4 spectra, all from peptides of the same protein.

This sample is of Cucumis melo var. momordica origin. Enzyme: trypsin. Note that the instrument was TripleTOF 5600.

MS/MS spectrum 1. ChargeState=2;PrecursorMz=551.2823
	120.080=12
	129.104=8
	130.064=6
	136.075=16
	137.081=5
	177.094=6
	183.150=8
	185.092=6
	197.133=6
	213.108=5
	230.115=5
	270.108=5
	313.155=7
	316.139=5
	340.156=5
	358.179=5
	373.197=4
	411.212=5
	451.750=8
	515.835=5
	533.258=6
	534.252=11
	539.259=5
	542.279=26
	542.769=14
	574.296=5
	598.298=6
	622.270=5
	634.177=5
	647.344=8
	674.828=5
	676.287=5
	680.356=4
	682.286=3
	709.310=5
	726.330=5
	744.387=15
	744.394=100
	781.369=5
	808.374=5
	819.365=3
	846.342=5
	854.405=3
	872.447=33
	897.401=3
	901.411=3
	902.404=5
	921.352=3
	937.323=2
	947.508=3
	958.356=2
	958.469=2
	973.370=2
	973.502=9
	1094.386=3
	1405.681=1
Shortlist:
1) QTGAPIEETR - 99%
Peak assignments:
  230.12 b2+
  270.11 b3-NH3+
  340.16 b4-H2O+
  358.18 b4+
  534.25 y4+
  542.28 parent-H2O++
  542.77 parent-NH3++
  647.34 y5+
  744.39 y6+
  808.37 b8-H2O+
  872.45 y8+
  973.50 y9+

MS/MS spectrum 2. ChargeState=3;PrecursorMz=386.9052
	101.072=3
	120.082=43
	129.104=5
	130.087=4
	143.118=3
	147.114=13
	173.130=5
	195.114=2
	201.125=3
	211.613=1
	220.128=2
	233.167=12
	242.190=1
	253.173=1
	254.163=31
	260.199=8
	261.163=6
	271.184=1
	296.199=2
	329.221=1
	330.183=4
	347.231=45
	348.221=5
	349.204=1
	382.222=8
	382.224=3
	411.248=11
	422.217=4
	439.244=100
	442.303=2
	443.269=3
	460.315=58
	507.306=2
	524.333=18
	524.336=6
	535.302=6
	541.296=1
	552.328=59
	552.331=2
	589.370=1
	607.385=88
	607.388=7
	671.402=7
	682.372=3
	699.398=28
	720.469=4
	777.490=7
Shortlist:
1) RPQGLFISLK - 99%
Peak assignments:
  101.07 imm Q
  120.08 imm F
  129.10 y1-H2O+
  130.09 y1-NH3+
  147.11 y1+
  173.13 int(IS-CO)
  201.13 int(IS)
  211.61 b4-NH3++
  220.13 b4++
  233.17 int(LF-CO)
  242.19 y2-H2O+
  254.16 b2+
  260.20 y2+
  261.16 int(LF)
  329.22 y3-H2O+
  347.23 y3+
  382.22 b3+
  411.25 a4+
  422.22 b4-NH3+
  439.24 b4+
  442.30 y4-H2O+
  460.32 y4+
  524.33 a5+
  535.30 b5-NH3+
  552.33 b5+
  589.37 y5-H2O+
  607.39 y5+
  671.40 a6+
  682.37 b6-NH3+
  699.40 b6+
  720.47 y6+
  777.49 y7+

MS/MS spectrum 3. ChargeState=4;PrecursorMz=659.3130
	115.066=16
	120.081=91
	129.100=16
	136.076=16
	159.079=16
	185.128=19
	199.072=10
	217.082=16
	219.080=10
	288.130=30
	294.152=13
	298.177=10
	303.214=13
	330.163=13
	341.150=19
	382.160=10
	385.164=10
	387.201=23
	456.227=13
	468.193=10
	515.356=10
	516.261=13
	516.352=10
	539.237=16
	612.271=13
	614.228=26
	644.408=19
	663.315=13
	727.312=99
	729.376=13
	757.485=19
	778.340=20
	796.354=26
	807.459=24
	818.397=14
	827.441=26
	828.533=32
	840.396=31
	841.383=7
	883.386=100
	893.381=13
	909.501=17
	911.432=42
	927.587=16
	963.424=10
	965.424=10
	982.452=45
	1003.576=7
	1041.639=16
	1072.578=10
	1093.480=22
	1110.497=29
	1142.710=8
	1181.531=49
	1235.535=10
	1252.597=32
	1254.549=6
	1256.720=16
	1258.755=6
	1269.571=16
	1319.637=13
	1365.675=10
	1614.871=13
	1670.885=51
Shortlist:
1) VHDDM[Oxidation]LLAASEALAAQVSQENYDK - 98%
Peak assignments:
  136.08 imm Y
  159.08 int(AS)
  185.13 int(LA)
  199.07 int(SE-H2O)
  217.08 int(SE)
  456.23 b8++
  539.24 y4+
  614.23 b5+
  663.32 b6-CH4SO+
  727.31 b6+
  778.34 y6-H2O+
  796.35 y6+
  818.40 b16-NH3++
  840.40 b7+
  883.39 y7+
  911.43 b8+
  965.42 y8-NH3+
  982.45 b9+
  1093.48 y9-NH3+
  1110.50 y9+
  1181.53 y10+
  1235.54 y11-NH3+
  1252.60 y11+
  1269.57 b12+
  1365.68 y12+

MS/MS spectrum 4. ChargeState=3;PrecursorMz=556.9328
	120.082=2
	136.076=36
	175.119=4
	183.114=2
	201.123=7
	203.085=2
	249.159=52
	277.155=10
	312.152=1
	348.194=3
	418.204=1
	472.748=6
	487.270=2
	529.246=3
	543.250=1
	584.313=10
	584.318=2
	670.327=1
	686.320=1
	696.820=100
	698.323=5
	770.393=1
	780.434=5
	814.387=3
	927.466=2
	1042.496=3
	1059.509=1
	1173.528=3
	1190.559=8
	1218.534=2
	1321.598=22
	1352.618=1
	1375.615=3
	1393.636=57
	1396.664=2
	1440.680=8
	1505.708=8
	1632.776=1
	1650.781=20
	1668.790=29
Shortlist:
1) YIAMMDLQERNER - 99%
Peak assignments:
  136.08 imm Y
  175.12 y1+
  203.09 int(AM)
  249.16 a2+
  277.16 b2+
  348.19 b3+
  418.20 y3+
  472.75 y7++
  686.32 y5-NH3+
  696.82 y11++
  814.39 y6-NH3+
  927.47 y7-NH3+
  1042.50 y8-NH3+
  1059.51 y8+
  1173.53 y9-NH3+
  1190.56 y9+
  1321.60 y10+
  1375.62 y11-NH3+
  1505.71 y12+
  1668.79 parent+

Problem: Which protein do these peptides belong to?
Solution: Malic enzyme (E6C27_scaffold82G003800, A0A5A7VH34).

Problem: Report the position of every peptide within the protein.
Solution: YIAMMDLQERNER (108-120), RPQGLFISLK (155-164), QTGAPIEETR (356-365), VHDDMLLAASEALAAQVSQENYDK (510-533).

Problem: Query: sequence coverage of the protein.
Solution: 10%, that is 57 of 590 residues.